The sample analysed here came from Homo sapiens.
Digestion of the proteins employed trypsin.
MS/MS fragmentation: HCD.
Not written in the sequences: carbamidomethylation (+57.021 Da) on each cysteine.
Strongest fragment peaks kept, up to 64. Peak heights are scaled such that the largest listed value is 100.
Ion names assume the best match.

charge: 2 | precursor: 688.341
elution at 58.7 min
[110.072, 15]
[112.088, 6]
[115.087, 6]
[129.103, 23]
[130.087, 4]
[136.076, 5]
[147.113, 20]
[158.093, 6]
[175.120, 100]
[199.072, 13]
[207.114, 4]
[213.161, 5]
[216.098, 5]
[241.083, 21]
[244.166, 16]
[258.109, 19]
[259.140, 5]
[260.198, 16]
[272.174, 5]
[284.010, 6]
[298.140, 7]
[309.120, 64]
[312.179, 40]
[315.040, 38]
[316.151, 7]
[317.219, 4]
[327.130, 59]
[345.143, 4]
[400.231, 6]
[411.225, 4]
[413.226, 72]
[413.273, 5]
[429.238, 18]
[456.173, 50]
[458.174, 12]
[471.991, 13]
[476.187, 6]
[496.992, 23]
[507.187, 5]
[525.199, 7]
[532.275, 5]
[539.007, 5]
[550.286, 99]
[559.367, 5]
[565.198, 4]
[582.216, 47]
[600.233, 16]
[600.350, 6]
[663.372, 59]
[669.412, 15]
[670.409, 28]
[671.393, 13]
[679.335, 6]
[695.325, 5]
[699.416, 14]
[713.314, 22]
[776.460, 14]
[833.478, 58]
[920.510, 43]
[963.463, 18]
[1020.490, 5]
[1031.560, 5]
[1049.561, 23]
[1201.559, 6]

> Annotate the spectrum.
y1 +R 175.120 | y2 +H 312.179 | y3 +T 413.226 | y4 +H 550.286 | y5 +L 663.372 | y6 +L 776.460 | y7 +G 833.478 | y8 +S 920.510 | y9 +E 1049.561 | b2 +(pyro)-QS 199.072 | b3 +Q 327.130 | b4 +E 456.173 | b6 +SG 600.233 | b7 +L 713.314 | b9 +LH 963.463 | b11 +TH 1201.559 | y1-17 158.093 | y4-18 532.275 | b3-18 309.120 | b5-18 525.199 | b6-18 582.216 | prec-18^2 679.335 | int(SQ) 216.098 | int(QE) 258.109 | int(SQE) 345.143 | H immonium 110.072 | R-17 immonium 112.088

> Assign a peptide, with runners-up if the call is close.
(pyro)-QSQESGLLHTHR (0.99)

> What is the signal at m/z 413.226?
m/z 413.226 corresponds to y3, i.e. the last 3 residues (THR), charge 1+.

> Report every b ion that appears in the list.
b2, b3, b4, b6, b7, b9 and b11.

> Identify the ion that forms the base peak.
Ion: y1. m/z: 175.120. Corresponds to the last residue (R), charge 1+.

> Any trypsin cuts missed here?
No site was missed.